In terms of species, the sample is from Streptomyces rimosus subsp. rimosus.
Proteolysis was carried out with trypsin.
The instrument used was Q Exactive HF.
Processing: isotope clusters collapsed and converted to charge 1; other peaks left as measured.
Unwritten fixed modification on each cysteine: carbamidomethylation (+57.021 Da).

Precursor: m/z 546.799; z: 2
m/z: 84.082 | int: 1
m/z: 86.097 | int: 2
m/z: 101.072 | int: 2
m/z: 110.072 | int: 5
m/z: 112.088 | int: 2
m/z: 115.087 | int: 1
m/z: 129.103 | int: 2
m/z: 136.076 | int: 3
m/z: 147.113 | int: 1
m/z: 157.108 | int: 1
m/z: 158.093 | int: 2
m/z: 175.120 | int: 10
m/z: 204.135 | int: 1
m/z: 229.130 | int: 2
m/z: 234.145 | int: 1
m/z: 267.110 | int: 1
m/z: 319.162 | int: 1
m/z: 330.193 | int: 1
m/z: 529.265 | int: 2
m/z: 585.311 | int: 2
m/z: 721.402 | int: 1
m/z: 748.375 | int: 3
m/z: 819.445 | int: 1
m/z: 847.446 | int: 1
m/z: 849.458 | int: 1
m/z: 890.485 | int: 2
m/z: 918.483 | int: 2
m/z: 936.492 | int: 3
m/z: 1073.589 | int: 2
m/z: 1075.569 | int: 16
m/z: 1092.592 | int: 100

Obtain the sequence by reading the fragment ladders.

Precursor m/z 546.799, charge 2+, neutral mass 1091.583 Da.

y fragments, read from the C-terminus, starting with one water and one proton (19.018):
y1 175.120: +156.102 = R
y 721.402: +546.282 = unidentified residues
y 849.458: +128.056 = Q
y 936.492: +87.034 = S
Last y -> MH+ (whole peptide): 156.10 = R

Starting from a proton (1.007), the b series reads from the N-terminus:
b 585.311: +584.304 = unidentified residues
b 748.375: +163.064 = Y
b 847.446: +99.071 = V
b 918.483: +71.037 = A
What remains between the final b ion and the whole peptide (MH+, less water)? 156.10 = R

b 585.311 plus y 721.402 differs from the neutral mass plus two protons by 213.12 = maybe G + R, or N + V; order not shown

The steps fix RSQ<213.12>YVAR, where a mass stands for residues that they leave open.

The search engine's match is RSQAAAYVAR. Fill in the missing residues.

213.12: AAA, 213.111 by calculation
Total: 1091.584 Da calculated, 1091.583 Da from the precursor.

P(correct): 99%
Explained peaks: immonium Q = 101.072, immonium R-NH3 = 112.088, immonium Y = 136.076, y1-H2O = 157.108, y1-NH3 = 158.093, y1 = 175.120, y2-NH3 = 229.130, b6 = 585.311, y7 = 721.402, b7 = 748.375, a8 = 819.445, b8 = 847.446, y8 = 849.458, a9 = 890.485, b9 = 918.483, y9 = 936.492, precursor = 1092.592